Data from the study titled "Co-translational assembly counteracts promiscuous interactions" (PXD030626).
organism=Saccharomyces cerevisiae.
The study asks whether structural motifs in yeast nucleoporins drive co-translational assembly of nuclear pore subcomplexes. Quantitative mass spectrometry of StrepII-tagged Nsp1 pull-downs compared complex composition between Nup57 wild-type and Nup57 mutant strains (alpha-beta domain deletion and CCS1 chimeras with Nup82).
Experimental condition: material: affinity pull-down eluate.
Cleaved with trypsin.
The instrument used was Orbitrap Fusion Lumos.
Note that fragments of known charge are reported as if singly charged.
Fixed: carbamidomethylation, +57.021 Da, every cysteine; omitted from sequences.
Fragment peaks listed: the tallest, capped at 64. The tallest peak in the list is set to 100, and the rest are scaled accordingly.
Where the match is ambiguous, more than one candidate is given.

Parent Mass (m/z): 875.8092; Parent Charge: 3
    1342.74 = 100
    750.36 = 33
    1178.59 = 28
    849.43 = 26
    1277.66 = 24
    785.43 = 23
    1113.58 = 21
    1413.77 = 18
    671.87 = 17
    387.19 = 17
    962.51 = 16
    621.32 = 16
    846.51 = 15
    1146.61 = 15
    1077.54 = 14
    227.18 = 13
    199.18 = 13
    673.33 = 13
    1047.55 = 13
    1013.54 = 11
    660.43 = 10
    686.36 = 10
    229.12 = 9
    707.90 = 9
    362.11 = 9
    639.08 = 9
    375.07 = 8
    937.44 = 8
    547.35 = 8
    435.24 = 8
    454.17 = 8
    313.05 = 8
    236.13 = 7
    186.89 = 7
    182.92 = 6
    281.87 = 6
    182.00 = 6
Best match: LLESLLDSQNVAPVDNAWISLISK
Est. probability: 90%
Competing matches: none in contention
Modifications: none
Chemical formula: C118H193N29O38
Monoisotopic mass: 2624.4061 Da
Precursor error: -0.1 ppm
Share of listed intensity explained: 39%
Bonds covered: 8 of 23
Source protein: Urea amidolyase (DUR1,2, P32528)
Location: 35-58
Species: Saccharomyces cerevisiae
Precursor neutral mass: 2624.406 Da
Order taken from the database: E3-N10, P13-V14, D15-A17, S20-K24
Matched peaks: 1342.74 y12, 1113.58 b10, 1413.77 y13, 671.87 y12++, 846.51 y7, 1146.61 y10, 227.18 b2, 199.18 a2, 660.43 y6, 547.35 y5